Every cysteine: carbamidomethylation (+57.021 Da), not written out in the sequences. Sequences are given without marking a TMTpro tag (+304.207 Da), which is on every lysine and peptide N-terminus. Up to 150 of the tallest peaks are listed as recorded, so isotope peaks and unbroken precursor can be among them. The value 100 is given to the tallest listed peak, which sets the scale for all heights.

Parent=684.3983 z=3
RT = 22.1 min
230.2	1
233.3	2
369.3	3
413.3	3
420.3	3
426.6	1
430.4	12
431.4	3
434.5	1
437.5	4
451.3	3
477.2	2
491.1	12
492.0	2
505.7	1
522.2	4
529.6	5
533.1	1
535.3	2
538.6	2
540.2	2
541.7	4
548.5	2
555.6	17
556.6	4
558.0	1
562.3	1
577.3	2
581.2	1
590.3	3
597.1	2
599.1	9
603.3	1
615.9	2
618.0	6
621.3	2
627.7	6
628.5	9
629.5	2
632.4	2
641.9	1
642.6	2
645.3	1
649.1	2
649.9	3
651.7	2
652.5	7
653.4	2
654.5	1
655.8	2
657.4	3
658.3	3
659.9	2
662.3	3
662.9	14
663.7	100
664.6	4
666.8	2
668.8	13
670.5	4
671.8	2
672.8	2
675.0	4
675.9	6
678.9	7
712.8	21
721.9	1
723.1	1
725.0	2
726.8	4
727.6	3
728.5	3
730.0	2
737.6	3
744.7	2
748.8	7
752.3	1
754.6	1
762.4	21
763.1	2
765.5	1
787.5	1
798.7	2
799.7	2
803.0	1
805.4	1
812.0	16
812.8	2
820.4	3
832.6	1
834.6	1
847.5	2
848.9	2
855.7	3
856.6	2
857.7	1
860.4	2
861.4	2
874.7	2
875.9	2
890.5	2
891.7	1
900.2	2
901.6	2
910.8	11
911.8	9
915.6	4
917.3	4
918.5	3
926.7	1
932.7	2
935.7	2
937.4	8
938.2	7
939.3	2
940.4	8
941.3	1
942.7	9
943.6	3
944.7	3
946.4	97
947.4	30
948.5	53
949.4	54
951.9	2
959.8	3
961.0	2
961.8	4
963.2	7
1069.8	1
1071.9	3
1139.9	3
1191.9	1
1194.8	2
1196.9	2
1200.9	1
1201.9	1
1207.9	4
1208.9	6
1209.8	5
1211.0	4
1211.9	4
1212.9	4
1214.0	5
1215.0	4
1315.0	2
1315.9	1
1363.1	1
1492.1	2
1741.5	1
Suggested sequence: KNEESGAVVVPGTR
P(correct): 99%
Lower-ranked matches: -
Mods: only the fixed ones; Elemental formula: C76[13C]14H153N21[15N]4O28; Calculated monoisotopic mass: 2050.1668 Da; Taxon: Homo sapiens; Residues the ladder does not order: N2-E3, G6-A7, P11-R14
Peak annotations: y(4)-NH3 (413.3), y(4) (430.4), y(4) iso1 (431.4), b(3)^2 (491.1), y(5) (529.6), b(4)^2 (555.6), b(5)^2 (599.1), y(6) (628.5), y(6) iso1 (629.5), b(7)^2 (662.9), b(8)^2 (712.8), b(1) (737.6), b(9)^2 (762.4), y(9) (855.7), y(9) iso1 (856.6), y(10) (942.7), y(10) iso1 (943.6), y(11) (1071.9)

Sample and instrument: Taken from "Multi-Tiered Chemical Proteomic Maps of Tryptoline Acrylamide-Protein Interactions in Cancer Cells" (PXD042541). Sample origin: Homo sapiens. Sample conditions: strain: Ramos; material: cells. Proteolysis was carried out with trypsin. The data were collected using CID fragmentation. Fragment masses are of low resolution, good to about 0.5 m/z.